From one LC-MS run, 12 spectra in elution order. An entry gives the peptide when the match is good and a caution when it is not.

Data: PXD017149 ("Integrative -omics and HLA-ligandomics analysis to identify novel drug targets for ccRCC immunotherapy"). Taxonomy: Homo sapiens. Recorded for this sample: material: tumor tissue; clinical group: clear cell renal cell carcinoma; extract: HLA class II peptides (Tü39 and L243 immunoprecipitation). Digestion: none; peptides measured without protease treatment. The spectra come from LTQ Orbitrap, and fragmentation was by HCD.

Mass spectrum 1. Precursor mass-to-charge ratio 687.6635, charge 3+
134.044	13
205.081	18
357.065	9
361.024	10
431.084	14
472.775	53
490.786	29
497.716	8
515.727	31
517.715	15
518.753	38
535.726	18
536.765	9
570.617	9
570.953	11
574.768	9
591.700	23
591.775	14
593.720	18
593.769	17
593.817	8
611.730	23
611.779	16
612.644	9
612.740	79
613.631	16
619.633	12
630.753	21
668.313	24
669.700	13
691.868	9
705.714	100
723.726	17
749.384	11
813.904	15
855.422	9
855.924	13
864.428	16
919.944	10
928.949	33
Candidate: EVRKNKESKDPADETEAD
P(correct): 90%
Modifications: none; Source protein: Stathmin (STMN1, P16949); Order not fixed by the main ion series: E1-A12
Assigned peaks: 134.044 (y1), 205.081 (y2), 691.868 (b12^2), 749.384 (b13^2), 813.904 (b14^2), 855.422 (b15-H2O^2), 855.924 (b15-H2O^2+i), 864.428 (b15^2), 919.944 (b16-H2O^2), 928.949 (b16^2)

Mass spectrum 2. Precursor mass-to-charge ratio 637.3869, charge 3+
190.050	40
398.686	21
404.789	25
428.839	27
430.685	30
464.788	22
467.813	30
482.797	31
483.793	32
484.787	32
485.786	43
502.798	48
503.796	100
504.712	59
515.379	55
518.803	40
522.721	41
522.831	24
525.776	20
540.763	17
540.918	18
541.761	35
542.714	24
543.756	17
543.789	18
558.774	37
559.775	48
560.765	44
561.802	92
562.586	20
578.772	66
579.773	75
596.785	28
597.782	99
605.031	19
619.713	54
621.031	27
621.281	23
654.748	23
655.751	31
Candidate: unassigned

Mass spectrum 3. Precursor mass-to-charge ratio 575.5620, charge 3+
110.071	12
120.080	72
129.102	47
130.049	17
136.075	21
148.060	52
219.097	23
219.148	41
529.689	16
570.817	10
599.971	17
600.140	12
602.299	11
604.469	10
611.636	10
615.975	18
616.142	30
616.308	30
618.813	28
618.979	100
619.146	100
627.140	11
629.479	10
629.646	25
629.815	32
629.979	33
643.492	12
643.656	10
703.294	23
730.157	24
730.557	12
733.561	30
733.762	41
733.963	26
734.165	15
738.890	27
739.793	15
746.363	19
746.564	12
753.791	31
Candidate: not identified

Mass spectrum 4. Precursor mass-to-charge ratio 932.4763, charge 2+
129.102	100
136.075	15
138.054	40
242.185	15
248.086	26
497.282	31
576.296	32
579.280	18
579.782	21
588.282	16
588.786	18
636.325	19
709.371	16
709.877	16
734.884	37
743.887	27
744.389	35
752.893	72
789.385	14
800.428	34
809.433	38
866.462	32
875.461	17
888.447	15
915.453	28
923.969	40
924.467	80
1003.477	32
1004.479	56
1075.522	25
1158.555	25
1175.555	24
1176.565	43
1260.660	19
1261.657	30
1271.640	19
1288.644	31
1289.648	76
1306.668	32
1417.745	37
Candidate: KDFALLTQCNHTIM(ox)TI-(amid)
P(correct): 80%
Competing matches: anything else (20%)
Assigned peaks: 579.782 (y10-H2O^2), 588.786 (y10^2), 636.325 (b11^2), 734.884 (b13-NH3^2), 923.969 (p-NH3^2), 924.467 (p-NH3^2+i), 1075.522 (y9), 1158.555 (y10-H2O), 1176.565 (y10), 1271.640 (b11), 1289.648 (y11)

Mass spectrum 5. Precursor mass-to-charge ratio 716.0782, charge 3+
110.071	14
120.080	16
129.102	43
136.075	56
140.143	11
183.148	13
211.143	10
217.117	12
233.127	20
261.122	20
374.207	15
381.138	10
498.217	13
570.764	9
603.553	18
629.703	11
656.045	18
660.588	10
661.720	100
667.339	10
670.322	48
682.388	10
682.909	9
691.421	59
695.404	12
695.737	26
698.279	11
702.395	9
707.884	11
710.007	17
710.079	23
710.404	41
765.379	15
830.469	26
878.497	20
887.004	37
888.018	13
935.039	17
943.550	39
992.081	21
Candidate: YPIIYDIRARPRKISSPT
P(correct): 90%
Modifications: none; Source protein: Prohibitin-2 (PHB2, Q99623); Order not fixed by the main ion series: Y5-D6, I7-S16, P17-T18
Assigned peaks: 136.075 (imm Y), 183.148 (internal PI-CO), 211.143 (internal PI), 217.117 (y2), 233.127 (a2), 261.122 (b2), 374.207 (b3), 661.720 (y17^3), 682.909 (y12-NH3^2), 691.421 (y12^2), 710.079 (p-H2O^3), 710.404 (p-NH3^3), 765.379 (b6), 830.469 (y14^2), 878.497 (y15-NH3^2), 887.004 (y15^2), 935.039 (y16-NH3^2), 943.550 (y16^2), 992.081 (y17^2)

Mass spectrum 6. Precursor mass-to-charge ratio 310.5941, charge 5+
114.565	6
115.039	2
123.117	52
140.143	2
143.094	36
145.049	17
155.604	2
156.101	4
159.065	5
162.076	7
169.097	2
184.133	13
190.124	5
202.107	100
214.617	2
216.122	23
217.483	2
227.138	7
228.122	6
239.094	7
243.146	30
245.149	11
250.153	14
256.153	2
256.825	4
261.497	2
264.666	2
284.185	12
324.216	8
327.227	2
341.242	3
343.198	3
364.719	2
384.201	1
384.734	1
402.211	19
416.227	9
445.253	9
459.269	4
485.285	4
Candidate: unidentified

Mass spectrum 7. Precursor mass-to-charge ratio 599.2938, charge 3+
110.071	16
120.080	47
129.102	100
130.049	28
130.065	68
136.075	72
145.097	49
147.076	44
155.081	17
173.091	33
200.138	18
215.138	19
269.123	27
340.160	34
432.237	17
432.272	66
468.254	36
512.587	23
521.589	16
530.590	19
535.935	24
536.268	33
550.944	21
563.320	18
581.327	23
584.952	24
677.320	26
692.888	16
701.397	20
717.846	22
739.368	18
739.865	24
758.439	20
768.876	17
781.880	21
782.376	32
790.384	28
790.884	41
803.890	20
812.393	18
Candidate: AGSAAGPGAEPQVAGAAM(ox)LGP
P(correct): 60%
Competing matches: anything else (40%)
Assigned peaks: 155.081 (y2-H2O), 173.091 (y2), 269.123 (b4-H2O), 340.160 (b5-H2O)

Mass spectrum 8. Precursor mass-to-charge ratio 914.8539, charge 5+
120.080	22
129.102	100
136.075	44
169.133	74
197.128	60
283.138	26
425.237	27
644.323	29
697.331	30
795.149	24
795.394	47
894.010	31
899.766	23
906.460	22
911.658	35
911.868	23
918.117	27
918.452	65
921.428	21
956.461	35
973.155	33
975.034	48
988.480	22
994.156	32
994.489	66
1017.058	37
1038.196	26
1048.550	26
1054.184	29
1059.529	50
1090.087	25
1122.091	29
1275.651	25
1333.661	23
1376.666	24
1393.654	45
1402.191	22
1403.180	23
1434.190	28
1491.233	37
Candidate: no confident match

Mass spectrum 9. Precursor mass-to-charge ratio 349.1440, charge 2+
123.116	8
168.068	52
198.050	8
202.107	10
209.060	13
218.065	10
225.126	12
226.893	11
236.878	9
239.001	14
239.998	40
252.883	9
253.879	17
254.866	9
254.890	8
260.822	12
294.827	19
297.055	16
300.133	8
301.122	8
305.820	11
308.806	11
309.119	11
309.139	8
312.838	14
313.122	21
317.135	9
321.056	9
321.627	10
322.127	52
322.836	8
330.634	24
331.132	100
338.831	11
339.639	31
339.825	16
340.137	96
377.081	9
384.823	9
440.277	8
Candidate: no confident match

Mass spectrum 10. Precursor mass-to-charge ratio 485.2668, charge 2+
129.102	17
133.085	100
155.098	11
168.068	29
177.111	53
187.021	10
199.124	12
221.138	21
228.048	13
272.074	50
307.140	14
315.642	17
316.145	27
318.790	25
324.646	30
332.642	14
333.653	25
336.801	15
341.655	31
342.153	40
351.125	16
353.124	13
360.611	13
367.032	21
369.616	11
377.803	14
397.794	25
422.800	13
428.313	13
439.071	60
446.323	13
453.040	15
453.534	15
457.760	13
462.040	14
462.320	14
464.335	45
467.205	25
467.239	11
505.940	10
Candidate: unassigned

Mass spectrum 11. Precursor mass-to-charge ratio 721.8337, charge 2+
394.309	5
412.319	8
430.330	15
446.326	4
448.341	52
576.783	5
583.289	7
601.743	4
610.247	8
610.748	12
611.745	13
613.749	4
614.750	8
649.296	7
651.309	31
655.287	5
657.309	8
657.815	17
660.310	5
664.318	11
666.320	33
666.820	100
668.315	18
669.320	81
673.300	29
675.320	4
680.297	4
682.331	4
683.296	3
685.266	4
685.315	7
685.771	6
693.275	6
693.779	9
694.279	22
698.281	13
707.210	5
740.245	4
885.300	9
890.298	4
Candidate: no confident match

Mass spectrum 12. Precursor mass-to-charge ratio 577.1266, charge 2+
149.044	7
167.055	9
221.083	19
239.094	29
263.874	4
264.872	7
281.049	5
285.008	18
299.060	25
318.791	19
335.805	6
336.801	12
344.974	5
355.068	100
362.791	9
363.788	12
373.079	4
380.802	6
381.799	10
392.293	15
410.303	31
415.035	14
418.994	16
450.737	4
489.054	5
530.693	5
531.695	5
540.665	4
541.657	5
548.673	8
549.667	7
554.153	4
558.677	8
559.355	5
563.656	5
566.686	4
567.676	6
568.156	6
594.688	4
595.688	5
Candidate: unassigned